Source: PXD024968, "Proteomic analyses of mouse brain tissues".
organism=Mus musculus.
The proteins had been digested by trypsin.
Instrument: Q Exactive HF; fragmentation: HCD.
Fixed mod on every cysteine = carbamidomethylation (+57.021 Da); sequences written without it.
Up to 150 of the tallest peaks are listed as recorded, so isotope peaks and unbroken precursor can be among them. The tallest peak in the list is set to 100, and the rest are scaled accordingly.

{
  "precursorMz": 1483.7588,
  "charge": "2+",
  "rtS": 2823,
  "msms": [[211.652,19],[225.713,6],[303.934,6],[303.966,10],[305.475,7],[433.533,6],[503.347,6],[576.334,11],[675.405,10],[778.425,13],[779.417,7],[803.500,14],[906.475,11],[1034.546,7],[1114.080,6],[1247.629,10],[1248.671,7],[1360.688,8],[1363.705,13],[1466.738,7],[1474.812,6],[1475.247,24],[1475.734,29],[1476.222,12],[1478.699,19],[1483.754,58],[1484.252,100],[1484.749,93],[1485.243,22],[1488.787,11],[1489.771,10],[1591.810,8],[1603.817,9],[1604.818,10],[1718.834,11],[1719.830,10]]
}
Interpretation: KALQEAHQQTLDDLQAEEDKVNTLTK (prob. 90%)
Formula: C125H208N36O47; Monoisotopic mass: 2965.4993 Da; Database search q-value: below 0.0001; Precursor neutral mass: 2965.503 Da; Order not fixed by the main ion series: K1-H7, T10-L11, A16-D19, N22-K26
Fragment assignments: y5 = 576.33, y6 = 675.41, y7 = 803.50, y11 = 1247.63, y13 = 1488.79, y14 = 1603.82, y15 = 1718.83, b7 = 778.43, b8 = 906.48, b9 = 1034.55, b11 = 1248.67, b12 = 1363.71, b13 = 1478.70, b14 = 1591.81, precursor-NH3^2 = 1475.25, precursor^2 = 1483.75, precursor^2 M+1 = 1484.25, precursor^2 M+2 = 1484.75, precursor^2 M+3 = 1485.24, y14 M+1 = 1604.82, y15 M+1 = 1719.83